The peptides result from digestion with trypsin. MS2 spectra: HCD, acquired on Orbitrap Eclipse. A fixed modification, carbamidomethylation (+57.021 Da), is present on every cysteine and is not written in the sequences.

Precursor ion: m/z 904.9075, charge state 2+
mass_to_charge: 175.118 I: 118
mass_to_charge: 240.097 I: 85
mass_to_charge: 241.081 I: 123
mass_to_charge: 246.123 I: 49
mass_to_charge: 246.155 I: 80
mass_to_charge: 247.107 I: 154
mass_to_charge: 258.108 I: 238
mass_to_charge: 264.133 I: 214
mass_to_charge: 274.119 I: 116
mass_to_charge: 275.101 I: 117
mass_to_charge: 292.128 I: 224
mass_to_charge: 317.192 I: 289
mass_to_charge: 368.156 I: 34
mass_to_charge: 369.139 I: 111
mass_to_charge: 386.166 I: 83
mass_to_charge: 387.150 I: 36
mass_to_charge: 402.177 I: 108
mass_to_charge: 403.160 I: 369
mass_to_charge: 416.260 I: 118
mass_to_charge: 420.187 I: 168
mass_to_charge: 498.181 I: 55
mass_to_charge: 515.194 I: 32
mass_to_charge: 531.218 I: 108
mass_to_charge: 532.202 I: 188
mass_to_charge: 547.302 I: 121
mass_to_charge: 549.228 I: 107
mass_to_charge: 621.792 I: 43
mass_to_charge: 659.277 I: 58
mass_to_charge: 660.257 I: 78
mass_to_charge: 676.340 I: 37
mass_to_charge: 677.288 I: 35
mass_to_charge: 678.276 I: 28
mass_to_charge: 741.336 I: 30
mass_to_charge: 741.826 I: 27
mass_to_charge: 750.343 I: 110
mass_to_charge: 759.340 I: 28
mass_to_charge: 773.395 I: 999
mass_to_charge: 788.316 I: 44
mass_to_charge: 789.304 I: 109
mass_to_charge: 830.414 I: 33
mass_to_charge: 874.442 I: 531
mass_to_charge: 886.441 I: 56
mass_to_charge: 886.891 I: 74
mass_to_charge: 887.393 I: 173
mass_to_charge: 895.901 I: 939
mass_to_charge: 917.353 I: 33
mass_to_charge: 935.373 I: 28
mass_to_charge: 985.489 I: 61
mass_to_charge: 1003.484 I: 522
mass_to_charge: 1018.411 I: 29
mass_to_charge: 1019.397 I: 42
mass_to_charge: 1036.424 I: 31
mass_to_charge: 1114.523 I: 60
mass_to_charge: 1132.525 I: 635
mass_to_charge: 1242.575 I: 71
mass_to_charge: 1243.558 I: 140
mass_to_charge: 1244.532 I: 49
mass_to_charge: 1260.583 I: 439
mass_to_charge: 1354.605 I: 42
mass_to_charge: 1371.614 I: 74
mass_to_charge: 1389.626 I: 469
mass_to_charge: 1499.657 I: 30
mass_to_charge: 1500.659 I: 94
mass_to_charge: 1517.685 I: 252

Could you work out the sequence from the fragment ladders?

For precursor m/z 904.9075 and charge 2+: neutral mass 1807.800 Da.

y-ion series, C-terminus onward, starting at 19.018 (water plus a proton):
y1 175.118: +156.100 = R
y2 246.155: +71.037 = A
y3 317.192: +71.037 = A
y4 416.260: +99.068 = V
y5 547.302: +131.042 = M
y6 676.340: +129.038 = E
y7 773.395: +97.055 = P
y8 874.442: +101.047 = T
y9 1003.484: +129.042 = E
y10 1132.525: +129.041 = E
y11 1260.583: +128.058 = Q
y12 1389.626: +129.043 = E
y13 1517.685: +128.059 = Q
Remaining mass between the last y ion and MH+: 291.12 = a gap that may be Q + Y (this step gives no order)

b ions, from the N-terminus, starting at a proton (1.007):
b2 292.128: +291.121 = a gap that may be Q + Y (this step gives no order)
b3 420.187: +128.059 = Q
b4 549.228: +129.041 = E
b5 677.288: +128.060 = Q
b7 935.373: +258.085 = a gap consistent with E + E
b8 1036.424: +101.051 = T

The steps fix <gap 291.121>QEQEETPEMVAAR, where a mass stands for residues that they leave open.

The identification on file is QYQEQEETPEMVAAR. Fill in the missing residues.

Gap 291.121 -> QY (291.122)
The peptide's calculated mass is 1807.805 Da.

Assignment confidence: very high, 99%
Interpreted peaks:
175.12: y1
240.10: internal QE-H2O
246.16: y2
258.11: internal QE
264.13: a2
274.12: b2-H2O
275.10: b2-NH3
292.13: b2
317.19: y3
368.16: internal QEQ-H2O
369.14: internal EQE-H2O
386.17: internal QEQ
387.15: internal EQE
402.18: b3-H2O
403.16: b3-NH3
416.26: y4
420.19: b3
531.22: b4-H2O
532.20: b4-NH3
547.30: y5
549.23: b4
621.79: y11-H2O 2+
659.28: b5-H2O
660.26: b5-NH3
676.34: y6
677.29: b5
750.34: y13-H2O 2+
759.34: y13 2+
773.40: y7
788.32: b6-H2O
789.30: b6-NH3
874.44: y8
895.90: p-H2O 2+
917.35: b7-H2O
935.37: b7
1003.48: y9
1018.41: b8-H2O
1019.40: b8-NH3
1036.42: b8
1114.52: y10-H2O
1132.53: y10
1242.58: y11-H2O
1243.56: y11-NH3
1260.58: y11
1371.61: y12-H2O
1389.63: y12
1500.66: y13-NH3
1517.69: y13